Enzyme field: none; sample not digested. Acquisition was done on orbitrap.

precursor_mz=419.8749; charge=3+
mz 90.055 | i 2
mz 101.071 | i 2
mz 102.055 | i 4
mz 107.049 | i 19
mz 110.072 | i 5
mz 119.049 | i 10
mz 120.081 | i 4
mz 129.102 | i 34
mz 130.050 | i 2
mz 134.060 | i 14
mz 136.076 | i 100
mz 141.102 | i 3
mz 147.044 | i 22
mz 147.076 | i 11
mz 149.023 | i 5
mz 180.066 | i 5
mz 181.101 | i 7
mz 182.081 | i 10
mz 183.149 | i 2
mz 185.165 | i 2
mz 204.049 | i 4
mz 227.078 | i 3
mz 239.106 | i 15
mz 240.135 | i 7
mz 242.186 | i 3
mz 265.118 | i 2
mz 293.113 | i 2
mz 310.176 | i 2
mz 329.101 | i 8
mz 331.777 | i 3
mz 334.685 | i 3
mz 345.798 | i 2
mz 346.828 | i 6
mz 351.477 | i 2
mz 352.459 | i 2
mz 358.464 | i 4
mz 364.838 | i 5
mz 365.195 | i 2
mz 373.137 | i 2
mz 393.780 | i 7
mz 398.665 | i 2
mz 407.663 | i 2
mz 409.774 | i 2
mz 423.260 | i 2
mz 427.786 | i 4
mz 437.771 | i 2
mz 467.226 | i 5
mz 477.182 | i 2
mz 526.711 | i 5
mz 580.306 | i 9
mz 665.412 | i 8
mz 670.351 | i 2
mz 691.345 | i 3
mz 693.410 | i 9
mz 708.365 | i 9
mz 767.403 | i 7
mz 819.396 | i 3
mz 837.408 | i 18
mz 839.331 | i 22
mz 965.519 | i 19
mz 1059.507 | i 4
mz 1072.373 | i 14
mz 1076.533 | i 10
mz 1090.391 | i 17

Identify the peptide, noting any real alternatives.
#1 YEKEQLREY, probability 0.99

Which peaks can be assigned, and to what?
101.071 imm Q
102.055 imm E
136.076 imm Y
182.081 y1
265.118 a2
293.113 b2
467.226 y3
580.306 y4
691.345 y5-NH3
708.365 y5
819.396 y6-H2O
837.408 y6
1059.507 b8-NH3
1076.533 b8

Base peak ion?
m/z 136.076 corresponds to imm Y, i.e. the immonium ion of tyrosine.

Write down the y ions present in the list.
y1, y3, y4, y5 and y6.

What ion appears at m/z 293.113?
What appears at m/z 293.113 is b2, namely the first 2 residues (YE), charge 1+.